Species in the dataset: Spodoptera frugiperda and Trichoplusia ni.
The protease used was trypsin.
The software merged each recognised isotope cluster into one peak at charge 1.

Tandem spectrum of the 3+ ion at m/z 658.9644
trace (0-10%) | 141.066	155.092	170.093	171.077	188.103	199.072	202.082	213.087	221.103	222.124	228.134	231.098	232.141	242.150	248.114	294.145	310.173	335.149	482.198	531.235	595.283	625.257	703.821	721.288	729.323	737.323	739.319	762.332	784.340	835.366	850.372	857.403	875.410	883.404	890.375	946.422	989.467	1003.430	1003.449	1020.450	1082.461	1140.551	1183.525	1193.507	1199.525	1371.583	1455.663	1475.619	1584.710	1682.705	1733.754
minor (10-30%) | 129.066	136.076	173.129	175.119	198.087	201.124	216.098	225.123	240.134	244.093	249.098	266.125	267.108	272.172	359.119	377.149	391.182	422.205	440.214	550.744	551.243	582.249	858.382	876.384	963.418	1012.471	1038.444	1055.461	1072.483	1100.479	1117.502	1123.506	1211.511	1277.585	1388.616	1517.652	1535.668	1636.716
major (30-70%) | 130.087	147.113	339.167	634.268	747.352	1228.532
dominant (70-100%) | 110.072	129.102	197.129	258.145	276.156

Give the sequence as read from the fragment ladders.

The 3+ precursor at m/z 658.9644 corresponds to a neutral mass of 1973.871 Da.

For the y series, read from the C-terminus and start from water plus a proton (19.018):
y1 147.113: +128.095 = K
y2 276.156: +129.043 = E
y3 391.182: +115.026 = D
y5 634.268: +243.086 = tentatively D + Q, or E + N, or G + W, order unknown
y6 747.352: +113.084 = L/I
y7 875.410: +128.058 = Q
y8 1012.471: +137.061 = H
y10 1277.585: +265.114 = tentatively H + Q, order unknown
y12 1535.668: +258.083 = perhaps E + E
y13 1636.716: +101.048 = T
Subtract the last y ion from the whole peptide (MH+): 338.16 = a gap, left open

b ions: N-terminus first, starting mass one proton (1.007):
b? 225.123: +224.116 = a gap, left open
b? 339.167: +114.044 = N
b? 440.214: +101.047 = T
b? 835.366: +395.152 = a gap, left open
b? 963.418: +128.052 = Q
b? 1100.479: +137.061 = H
b? 1228.532: +128.053 = Q
b? 1455.663: +227.131 = tentatively A + R, or L/I + N, or Q + V, order unknown
b? 1584.710: +129.047 = E
End of the b ladder to MH+ - H2O: 372.16 = perhaps W + W

The complement of y 1277.585 lies 137.07 from b 835.366: H
The complement of y 634.268 lies 114.05 from b 1455.663: N

What the steps support is [224.116]NT[258.083]HQHQLNEDEK; they leave the rest open. L stands for leucine or isoleucine, which have the same mass.

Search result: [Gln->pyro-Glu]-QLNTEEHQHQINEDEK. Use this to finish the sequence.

224.116 Da is [Gln->pyro-Glu]-QL, whose residues add up to 224.116.
258.083 Da is EE, whose residues add up to 258.085.
Total: 1973.872 Da calculated, 1973.871 Da from the precursor.

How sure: 99%
Peaks accounted for:
- 258.15: y2-18
- 197.13: a2
- 129.10: y1-18
- 110.07: immonium H
- 276.16: y2
- 147.11: y1
- 130.09: y1-17
- 339.17: b3
- 634.27: y5
- 1228.53: b10
- 747.35: y6
- 225.12: b2
- 1012.47: y8
- 422.21: b4-18
- 266.13: int(HQ)
- 1388.62: y11-18
- 858.38: y7-17
- 391.18: y3
- 1636.72: y13
- 1211.51: b10-17
- 440.21: b4
- 551.24: b5-18
- 1072.48: a9
- 216.10: int(NT)
- 1277.59: y10
- 244.09: int(NE)
- 249.10: int(EH-18)
- 1517.65: y12-18
- 1100.48: b9
- 550.74: b9^2
- 1123.51: y9-17
- 198.09: int(NT-18)
- 267.11: int(EH)
- 963.42: b8
- 1535.67: y12
- 359.12: int(NED)
- 188.10: int(NT-28)
- 228.13: int(LN)
- 1082.46: b9-18
- 875.41: y7
- 835.37: b7
- 850.37: b14^2
- 857.40: y7-18
- 1682.71: b14-17
- 1584.71: b13
- 231.10: int(TE)
- 242.15: int(QI)
- 213.09: int(TE-18)
- 703.82: y11^2
- 1455.66: b12
- 1733.75: y14-17
- 784.34: b13-17^2